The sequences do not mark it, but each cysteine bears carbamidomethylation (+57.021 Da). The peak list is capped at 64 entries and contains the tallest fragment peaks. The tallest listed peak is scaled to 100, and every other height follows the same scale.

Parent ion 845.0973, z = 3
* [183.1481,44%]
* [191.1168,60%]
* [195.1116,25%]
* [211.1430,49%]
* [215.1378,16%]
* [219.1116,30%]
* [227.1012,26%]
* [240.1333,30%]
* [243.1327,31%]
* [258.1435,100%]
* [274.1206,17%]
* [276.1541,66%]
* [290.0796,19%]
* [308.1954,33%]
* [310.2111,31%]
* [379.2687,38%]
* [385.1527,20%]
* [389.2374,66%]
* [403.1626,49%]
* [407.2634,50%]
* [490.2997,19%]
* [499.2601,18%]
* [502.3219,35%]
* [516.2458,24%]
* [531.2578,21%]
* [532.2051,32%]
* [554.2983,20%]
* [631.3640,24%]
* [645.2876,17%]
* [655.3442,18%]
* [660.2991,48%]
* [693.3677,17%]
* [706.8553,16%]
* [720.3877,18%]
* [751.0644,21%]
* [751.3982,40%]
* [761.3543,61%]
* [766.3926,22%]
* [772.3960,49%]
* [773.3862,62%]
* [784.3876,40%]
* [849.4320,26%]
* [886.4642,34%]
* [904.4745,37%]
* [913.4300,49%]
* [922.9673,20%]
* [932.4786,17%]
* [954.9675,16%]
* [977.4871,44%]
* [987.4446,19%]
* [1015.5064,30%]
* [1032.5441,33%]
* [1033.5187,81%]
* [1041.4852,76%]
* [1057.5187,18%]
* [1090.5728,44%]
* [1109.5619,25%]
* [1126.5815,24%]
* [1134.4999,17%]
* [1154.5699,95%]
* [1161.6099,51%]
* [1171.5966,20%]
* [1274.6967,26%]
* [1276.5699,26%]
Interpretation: FAPPLVM(+15.99)TEEQIKECLEIIEK (99%)
PTMs: oxidation on M7
Elemental formula: C113H185N25O36S2
Monoisotopic mass: 2532.2856 Da
Error: -6.1 ppm
Explained intensity: 48%
Cleavages seen: 13 of 20
Source protein: ornithine aminotransferase (Fjoh_4657, A5FAX1)
Organism: Flavobacterium johnsoniae
Observed mass: 2532.270 Da
Peak identities: 276.1541: y(2), 389.2374: y(3), 502.3219: y(4), 631.3640: y(5), 904.4745: y(7), 1033.5187: y(8), 1161.6099: y(9), 1274.6967: y(10), 766.3926: y(12)++, 954.9675: y(15)++, 1109.5619: y(18)++, 219.1116: b(2), 772.3960: b(7), 258.1435: y(2)-H2O, 886.4642: y(7)-H2O, 1015.5064: y(8)-H2O, 693.3677: y(11)-NH3++, 922.9673: y(15)-CH4SO++, 191.1168: a(2), 308.1954: int PPL, 310.2111: int PLV, 385.1527: int ECL-H2O, 403.1626: int ECL, 407.2634: int PPLV, 516.2458: int CLEI, 531.2578: int IKEC, 532.2051: int ECLE, 554.2983: int PPLVM(+15.99), 655.3442: int PPLVM(+15.99)T

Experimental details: Biological source: Flavobacterium johnsoniae UW101. Recorded for this sample: strain: UW101; material: soluble fraction; extract: SDS-PAGE gel bands, trypsin digest. Protein cleavage by trypsin. Instrument used: Orbitrap Fusion Lumos.